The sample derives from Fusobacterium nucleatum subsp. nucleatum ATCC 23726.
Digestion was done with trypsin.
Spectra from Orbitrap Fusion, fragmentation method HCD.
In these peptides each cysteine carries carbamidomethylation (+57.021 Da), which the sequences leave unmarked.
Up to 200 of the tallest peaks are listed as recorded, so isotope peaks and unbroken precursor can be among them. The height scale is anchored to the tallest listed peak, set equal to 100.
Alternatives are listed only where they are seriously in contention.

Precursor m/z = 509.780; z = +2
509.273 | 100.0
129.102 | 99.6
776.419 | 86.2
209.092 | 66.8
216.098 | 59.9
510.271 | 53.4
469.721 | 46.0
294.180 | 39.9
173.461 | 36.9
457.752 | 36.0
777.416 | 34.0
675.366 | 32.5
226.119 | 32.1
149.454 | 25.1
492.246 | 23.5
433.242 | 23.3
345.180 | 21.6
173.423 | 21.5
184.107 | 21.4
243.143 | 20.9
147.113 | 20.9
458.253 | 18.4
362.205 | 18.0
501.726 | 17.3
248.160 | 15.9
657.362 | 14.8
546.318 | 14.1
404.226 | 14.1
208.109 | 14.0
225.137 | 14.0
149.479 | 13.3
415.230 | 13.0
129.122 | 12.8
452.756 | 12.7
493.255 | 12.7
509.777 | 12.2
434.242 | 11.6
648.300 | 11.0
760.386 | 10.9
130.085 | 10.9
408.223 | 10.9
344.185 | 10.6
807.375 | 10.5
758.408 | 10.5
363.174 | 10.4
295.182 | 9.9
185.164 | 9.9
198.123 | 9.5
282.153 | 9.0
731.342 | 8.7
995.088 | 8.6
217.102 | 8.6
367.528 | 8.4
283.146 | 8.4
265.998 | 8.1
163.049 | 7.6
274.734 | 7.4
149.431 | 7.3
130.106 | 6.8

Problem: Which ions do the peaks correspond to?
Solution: 147.113 y1 +K; 248.160 y2 +T; 362.205 y3 +N; 433.242 y4 +A; 546.318 y5 +I; 675.366 y6 +E; 776.419 y7 +T; 452.756 y8^2 +K; 243.143 b2 +NK; 657.362 b6; 129.102 y1-H2O; 130.085 y1-NH3; 345.180 y3-NH3; 415.230 y4-H2O; 758.408 y7-H2O; 225.137 b2-H2O; 226.119 b2-NH3; 509.777 precursor^2; 344.185 int(TEI); 130.106 y1-H2O M+1; 434.242 y4 M+1; 777.416 y7 M+1

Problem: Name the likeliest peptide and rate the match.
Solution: NKTEIANTK
Probability: 0.99
Not ruled out: none in contention

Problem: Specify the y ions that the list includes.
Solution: y1, y2, y3, y4, y5, y6, y7 and y8.

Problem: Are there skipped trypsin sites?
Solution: 1, after K2.